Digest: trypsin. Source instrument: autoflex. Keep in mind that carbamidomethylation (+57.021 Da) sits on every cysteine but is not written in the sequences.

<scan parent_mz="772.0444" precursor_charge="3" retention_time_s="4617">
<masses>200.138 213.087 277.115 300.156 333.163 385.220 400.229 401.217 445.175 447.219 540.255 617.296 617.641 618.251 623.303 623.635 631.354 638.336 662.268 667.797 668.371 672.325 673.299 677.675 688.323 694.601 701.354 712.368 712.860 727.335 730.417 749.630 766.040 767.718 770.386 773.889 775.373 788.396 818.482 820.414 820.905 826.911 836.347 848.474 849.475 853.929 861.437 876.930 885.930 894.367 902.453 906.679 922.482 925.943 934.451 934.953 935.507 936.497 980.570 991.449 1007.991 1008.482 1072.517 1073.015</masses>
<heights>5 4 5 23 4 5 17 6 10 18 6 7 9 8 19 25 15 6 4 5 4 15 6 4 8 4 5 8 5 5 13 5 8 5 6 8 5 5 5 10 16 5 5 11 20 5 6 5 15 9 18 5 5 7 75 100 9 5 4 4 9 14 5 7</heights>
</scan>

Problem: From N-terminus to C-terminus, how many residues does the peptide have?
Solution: 20 amino acid residues.

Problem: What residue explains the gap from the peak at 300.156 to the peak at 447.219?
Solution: The two peaks differ by 147.063; this matches phenylalanine (F), residue mass 147.068.

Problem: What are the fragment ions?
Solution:
400.229 → y3
638.336 → y5
848.474 → y7
935.507 → y8
712.368 → y12++
820.414 → y14++
885.930 → y15++
934.451 → y16++
1007.991 → y17++
672.325 → y17+++
1072.517 → y18++
300.156 → b3
447.219 → b4
853.929 → y15-CH4SO++
876.930 → y15-H2O++
902.453 → y16-CH4SO++
925.943 → y16-NH3++
766.040 → prec-H2O+++
445.175 → int. PMTD
934.953 → y16++ iso1
1073.015 → y18++ iso1

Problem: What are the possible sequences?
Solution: {"GLEFPMTDLDM[Oxidation]LSPIHTPQR": 0.98}